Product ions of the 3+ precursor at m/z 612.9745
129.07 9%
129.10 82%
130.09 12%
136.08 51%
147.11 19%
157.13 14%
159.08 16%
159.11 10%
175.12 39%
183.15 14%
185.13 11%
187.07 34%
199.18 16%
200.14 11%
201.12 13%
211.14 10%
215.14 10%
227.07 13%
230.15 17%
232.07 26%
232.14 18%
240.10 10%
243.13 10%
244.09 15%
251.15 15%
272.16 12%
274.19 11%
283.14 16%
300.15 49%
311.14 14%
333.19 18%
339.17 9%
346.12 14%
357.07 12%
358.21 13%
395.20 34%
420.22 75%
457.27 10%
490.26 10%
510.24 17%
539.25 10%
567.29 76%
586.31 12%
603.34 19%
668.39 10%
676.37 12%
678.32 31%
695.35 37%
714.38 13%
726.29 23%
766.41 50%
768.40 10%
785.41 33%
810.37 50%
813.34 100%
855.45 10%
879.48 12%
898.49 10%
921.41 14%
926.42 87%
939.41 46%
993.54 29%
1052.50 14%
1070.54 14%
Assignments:
| m/z | ion |
|---|---|
| 175.12 | y1 |
| 230.15 | b2 |
| 232.14 | y2 |
| 333.19 | y3 |
| 339.17 | y6-H2O 2+ |
| 358.21 | b3 |
| 420.22 | y4 |
| 457.27 | b4 |
| 567.29 | y5 |
| 586.31 | b5 |
| 678.32 | y6-NH3 |
| 695.35 | y6 |
| 714.38 | b6 |
| 768.40 | b7-NH3 |
| 785.41 | b7 |
| 810.37 | y7 |
| 898.49 | b8 |
| 921.41 | y8-H2O |
| 939.41 | y8 |
| 1052.50 | y9 |
Candidates, best first:
1. TKQVEQALEDQFSTGR: almost certain
Modifications: none; Chemical formula: C77H125N23O29; Matched intensity: 36%; Bond coverage: 14 of 15; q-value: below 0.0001; Precursor neutral mass: 1835.902 Da
Another precursor seems to contribute: AC(+57.02)NIYLSEVR [z=2] - b2 232.07, y2 274.19, b3 346.12, y4 490.26, y5 603.34, y6 766.41, y8 993.54

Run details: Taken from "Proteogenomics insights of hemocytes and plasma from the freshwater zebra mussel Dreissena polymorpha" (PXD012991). Organism: Dreissena polymorpha. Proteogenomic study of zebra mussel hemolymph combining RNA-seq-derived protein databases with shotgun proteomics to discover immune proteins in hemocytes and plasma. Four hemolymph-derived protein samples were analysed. Protease: trypsin. Which instrument? Q Exactive.